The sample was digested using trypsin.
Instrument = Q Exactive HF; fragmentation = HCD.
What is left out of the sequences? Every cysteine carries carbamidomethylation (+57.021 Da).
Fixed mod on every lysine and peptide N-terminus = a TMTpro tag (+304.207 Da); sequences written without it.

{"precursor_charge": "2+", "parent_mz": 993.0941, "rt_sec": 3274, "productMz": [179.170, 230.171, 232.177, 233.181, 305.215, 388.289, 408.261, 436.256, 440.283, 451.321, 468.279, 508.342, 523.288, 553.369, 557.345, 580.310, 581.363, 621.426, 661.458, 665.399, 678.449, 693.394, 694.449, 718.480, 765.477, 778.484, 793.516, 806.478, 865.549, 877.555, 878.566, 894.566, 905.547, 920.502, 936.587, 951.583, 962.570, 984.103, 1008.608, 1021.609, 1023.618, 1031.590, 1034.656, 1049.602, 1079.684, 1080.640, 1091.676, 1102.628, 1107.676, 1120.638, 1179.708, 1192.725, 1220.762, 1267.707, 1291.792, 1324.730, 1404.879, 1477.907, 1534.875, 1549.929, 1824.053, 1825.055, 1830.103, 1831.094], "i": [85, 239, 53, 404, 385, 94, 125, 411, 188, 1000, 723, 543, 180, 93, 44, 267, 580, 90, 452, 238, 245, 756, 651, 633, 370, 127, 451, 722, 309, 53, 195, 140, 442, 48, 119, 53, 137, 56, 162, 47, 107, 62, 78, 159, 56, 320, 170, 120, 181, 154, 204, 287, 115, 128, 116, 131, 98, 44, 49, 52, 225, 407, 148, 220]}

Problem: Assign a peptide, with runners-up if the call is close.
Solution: MSGLIVGSAFGPIK, 99%

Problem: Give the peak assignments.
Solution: intact tag (305.215), a1 (408.261), b1 (436.256), y1 (451.321), b2 (523.288), b3 (580.310), y3 (661.458), a4 (665.399), b4 (693.394), y4 (718.480), a5 (778.484), b5 (806.478), y5 (865.549), a6 (877.555), b6 (905.547), y6 (936.587), b7 (962.570), a8 (1021.609), y7 (1023.618), b8-H2O (1031.590), b8 (1049.602), y8 (1080.640), b9-H2O (1102.628), b9 (1120.638), y9 (1179.708), b10 (1267.707), b11 (1324.730), b13 (1534.875), y13 (1549.929)
Likely interfering peptide: YILVTGGVISGIGK (2+, m/z 993.12): y2 (508.342), b2 (581.363), y3 (621.426), y4 (678.449), b3 (694.449), y5 (765.477), b4 (793.516), y6 (878.566), b5 (894.566), b6 (951.583), b7 (1008.608), y8 (1034.656), y9 (1091.676), b8 (1107.676), y10 (1192.725), b9 (1220.762), y11 (1291.792), y12 (1404.879), b12 (1477.907)